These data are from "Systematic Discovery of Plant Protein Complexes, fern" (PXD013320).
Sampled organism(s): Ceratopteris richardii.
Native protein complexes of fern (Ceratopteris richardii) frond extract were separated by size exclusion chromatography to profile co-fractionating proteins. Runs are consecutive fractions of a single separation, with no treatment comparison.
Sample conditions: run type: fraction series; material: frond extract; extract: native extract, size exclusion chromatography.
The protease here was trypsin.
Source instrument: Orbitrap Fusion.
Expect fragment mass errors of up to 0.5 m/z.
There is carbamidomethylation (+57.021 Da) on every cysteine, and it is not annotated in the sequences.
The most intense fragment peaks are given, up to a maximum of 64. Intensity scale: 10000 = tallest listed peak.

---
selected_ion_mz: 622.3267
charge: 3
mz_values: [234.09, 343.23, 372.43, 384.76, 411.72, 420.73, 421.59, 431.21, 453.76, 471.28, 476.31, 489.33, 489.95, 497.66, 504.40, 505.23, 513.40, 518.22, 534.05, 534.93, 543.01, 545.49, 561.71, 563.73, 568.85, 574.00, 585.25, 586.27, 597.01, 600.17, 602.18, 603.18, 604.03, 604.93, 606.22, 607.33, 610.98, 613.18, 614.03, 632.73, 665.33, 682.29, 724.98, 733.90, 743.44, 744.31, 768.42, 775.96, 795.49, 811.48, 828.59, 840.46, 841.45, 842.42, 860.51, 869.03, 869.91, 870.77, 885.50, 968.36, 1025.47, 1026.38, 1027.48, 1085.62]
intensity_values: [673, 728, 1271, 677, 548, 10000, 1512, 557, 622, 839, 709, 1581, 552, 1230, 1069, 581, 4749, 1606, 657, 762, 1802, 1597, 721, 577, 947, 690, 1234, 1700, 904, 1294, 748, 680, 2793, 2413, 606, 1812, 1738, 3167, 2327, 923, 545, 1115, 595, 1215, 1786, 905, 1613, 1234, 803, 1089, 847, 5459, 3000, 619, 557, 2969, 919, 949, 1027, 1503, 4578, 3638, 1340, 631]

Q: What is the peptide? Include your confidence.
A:
1. KDVKPAEEGAPPSPVESK, confident, 99%

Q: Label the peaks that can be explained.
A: {"234.09": "y2", "343.23": "b3", "372.43": "y7++", "384.76": "b7++", "420.73": "y8++", "471.28": "b4", "504.40": "b10-H2O++", "513.40": "b10++", "561.71": "b11++", "743.44": "y7", "744.31": "y7 13C", "768.42": "b7", "811.48": "y16++", "840.46": "y8", "841.45": "y8 13C", "869.03": "y17++", "968.36": "y10", "1025.47": "b10", "1026.38": "b10 13C"}

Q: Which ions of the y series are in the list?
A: y2, y7, y8, y10, y16 and y17.

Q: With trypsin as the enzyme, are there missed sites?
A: 1, on the C-terminal side of K1.